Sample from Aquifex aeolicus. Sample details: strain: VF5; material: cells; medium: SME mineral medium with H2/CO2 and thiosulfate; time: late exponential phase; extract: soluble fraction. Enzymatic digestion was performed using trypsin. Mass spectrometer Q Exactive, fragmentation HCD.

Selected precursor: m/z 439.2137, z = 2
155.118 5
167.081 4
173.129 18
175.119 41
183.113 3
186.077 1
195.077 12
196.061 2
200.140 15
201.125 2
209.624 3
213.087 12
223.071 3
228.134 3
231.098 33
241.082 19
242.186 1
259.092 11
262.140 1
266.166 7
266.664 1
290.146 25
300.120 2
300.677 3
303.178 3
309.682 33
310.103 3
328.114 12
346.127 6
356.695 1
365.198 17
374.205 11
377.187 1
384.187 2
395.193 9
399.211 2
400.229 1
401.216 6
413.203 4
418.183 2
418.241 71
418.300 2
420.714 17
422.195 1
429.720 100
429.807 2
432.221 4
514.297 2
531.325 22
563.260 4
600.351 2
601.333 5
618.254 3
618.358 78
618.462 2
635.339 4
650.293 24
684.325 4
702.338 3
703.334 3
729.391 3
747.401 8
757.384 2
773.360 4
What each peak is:
175.12 y1 +R
303.18 y2 +Q
432.22 y3 +E
563.26 y4 +M
650.29 y5 +S
228.13 b2 +NL
200.14 a2
Potential peptides:
1. NLSMEQR	highly likely
Share of listed intensity explained: 13%
Bond coverage: 5 of 6
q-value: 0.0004
Source protein: 3-isopropylmalate dehydratase large subunit (leuC, O67078)
Position in protein: 204-210
Organism: Aquifex aeolicus